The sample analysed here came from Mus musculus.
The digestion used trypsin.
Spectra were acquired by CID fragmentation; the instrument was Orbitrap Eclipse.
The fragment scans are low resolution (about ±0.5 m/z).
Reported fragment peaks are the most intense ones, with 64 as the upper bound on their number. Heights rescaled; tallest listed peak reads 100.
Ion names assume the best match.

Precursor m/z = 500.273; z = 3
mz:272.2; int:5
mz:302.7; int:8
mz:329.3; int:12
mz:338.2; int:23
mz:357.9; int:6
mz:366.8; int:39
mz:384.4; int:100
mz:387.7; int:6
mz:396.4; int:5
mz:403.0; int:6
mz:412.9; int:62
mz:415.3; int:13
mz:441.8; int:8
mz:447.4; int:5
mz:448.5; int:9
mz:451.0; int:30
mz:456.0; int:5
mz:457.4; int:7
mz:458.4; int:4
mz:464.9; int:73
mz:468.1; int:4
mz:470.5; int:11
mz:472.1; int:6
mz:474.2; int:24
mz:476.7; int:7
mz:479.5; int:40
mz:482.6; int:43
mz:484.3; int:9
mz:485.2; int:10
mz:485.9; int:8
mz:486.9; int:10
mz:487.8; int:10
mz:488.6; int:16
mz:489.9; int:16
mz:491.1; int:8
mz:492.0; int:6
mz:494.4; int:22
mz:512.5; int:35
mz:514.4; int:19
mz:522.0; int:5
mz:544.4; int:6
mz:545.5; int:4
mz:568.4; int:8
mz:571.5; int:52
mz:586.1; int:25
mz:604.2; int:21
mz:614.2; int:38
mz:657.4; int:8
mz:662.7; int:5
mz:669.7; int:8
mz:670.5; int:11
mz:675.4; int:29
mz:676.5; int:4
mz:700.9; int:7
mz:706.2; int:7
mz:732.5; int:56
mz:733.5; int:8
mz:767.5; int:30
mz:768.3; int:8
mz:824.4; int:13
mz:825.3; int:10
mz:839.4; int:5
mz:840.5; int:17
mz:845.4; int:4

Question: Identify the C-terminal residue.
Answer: Arginine (R).

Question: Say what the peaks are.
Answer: 272.2 = y2 | 329.3 = y3 | 457.4 = y4 | 514.4 = y5 | 571.5 = y6 | 670.5 = y7 | 767.5 = y8 | 384.4 = y8^2 | 824.4 = y9 | 412.9 = y9^2 | 448.5 = y10^2 | 604.2 = b4 | 675.4 = b5 | 732.5 = b6 | 415.3 = b7^2 | 464.9 = b8^2 | 522.0 = b10^2 | 586.1 = b11^2 | 614.2 = b12^2 | 657.4 = b5-H2O | 484.3 = b9-H2O^2 | 494.4 = precursor-H2O^3 | 676.5 = b5 isotope | 733.5 = b6 isotope | 768.3 = y8 isotope

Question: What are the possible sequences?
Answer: [+304.2071]-GQGGAGPVGGQGPR
Est. probability: 99%

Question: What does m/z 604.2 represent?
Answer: The peak at m/z 604.2 is the ion b4, which here means the first 4 residues (GQGG), charge 1+.

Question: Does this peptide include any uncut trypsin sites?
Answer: No, none.

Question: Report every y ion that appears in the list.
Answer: y2, y3, y4, y5, y6, y7, y8, y9 and y10.

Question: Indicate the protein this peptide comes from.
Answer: Splicing factor, proline- and glutamine-rich (Sfpq, Q8VIJ6), residues 660 to 673.